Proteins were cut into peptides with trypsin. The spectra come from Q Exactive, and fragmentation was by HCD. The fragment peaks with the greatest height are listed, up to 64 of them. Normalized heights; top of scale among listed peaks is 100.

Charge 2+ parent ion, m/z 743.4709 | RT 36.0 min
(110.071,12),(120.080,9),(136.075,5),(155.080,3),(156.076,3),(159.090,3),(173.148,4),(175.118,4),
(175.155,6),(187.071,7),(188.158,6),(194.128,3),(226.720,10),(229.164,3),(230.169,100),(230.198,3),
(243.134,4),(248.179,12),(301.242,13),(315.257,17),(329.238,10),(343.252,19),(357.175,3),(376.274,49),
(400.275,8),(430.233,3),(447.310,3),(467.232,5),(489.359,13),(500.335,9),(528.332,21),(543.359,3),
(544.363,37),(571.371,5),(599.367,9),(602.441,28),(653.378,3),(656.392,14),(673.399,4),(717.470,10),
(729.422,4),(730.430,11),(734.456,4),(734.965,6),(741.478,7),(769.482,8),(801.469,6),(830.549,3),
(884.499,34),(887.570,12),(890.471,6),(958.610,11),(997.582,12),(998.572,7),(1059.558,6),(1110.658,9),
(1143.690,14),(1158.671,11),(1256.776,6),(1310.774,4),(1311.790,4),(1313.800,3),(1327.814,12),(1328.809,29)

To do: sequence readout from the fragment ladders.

Neutral precursor mass: 1484.927 Da, from m/z 743.4709 at charge 2+.

Reading the y ions from the C-terminus, with water plus a proton (19.018) as the start:
y1 376.274: +357.256 = K(+229.16)
y2 489.359: +113.085 = L/I
y3 602.441: +113.082 = L/I
y4 717.470: +115.029 = D
y5 830.549: +113.079 = L/I
y6 887.570: +57.021 = G
y7 958.610: +71.040 = A
y9 1143.690: +185.080 = possibly A + N, or G + Q (order not shown)
Step from the last y ion to MH+: 342.24 = L/I with the terminal +229.16

The b ions, taken from the N-terminus, build up from a proton (1.007):
b1 343.252: +342.245 = L/I with the terminal +229.16
b2 400.275: +57.023 = G
b3 528.332: +128.057 = Q
b4 599.367: +71.035 = A
b5 656.392: +57.025 = G
b6 769.482: +113.090 = L/I
b7 884.499: +115.017 = D
b8 997.582: +113.083 = L/I
b9 1110.658: +113.076 = L/I
Last b ion to whole peptide (MH+, less water): 357.27 = K(+229.16)

The peptide that matches is (tmt)-LGQAGIDLLK(tmt), with a calculated mass of 1484.933 Da. The mass differences alone cannot distinguish L from I.

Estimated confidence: secure
Ions assigned: 376.274 -> y1; 489.359 -> y2; 602.441 -> y3; 717.470 -> y4; 830.549 -> y5; 887.570 -> y6; 958.610 -> y7; 1143.690 -> y9; 343.252 -> b1; 400.275 -> b2; 528.332 -> b3; 599.367 -> b4; 656.392 -> b5; 769.482 -> b6; 884.499 -> b7; 997.582 -> b8; 1110.658 -> b9; 315.257 -> a1; 500.335 -> a3; 571.371 -> a4; 741.478 -> a6; 734.456 -> p-H2O 2+; 734.965 -> p-NH3 2+; 357.175 -> int AGID; 230.169 -> intact tag; 998.572 -> b8 iso1